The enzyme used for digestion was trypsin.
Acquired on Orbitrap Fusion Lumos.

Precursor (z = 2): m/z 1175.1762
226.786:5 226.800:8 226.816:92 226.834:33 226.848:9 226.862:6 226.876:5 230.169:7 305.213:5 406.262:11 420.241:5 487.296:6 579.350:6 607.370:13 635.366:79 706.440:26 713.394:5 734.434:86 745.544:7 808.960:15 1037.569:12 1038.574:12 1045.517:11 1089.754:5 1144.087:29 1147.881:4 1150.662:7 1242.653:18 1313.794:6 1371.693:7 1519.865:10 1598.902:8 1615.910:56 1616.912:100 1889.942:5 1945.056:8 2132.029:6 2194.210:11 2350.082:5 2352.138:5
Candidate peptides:
  [TMTpro]-TTQVPPSALLPLNPEQLAR 90%
Calculated mass: 2348.3388 Da; Precursor mass error: -0.4 ppm; Cleavages seen: 7 of 18; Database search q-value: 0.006
Peak labels: cleaved tag at 305.213, b1 at 406.262, y4 at 487.296, int(PPSALL) at 579.350, a3 at 607.370, b3 at 635.366, a4 at 706.440, y6 at 713.394, b4 at 734.434, y9 at 1037.569, y9 isotope at 1038.574, y10 at 1150.662, y15 at 1615.910, y15 isotope at 1616.912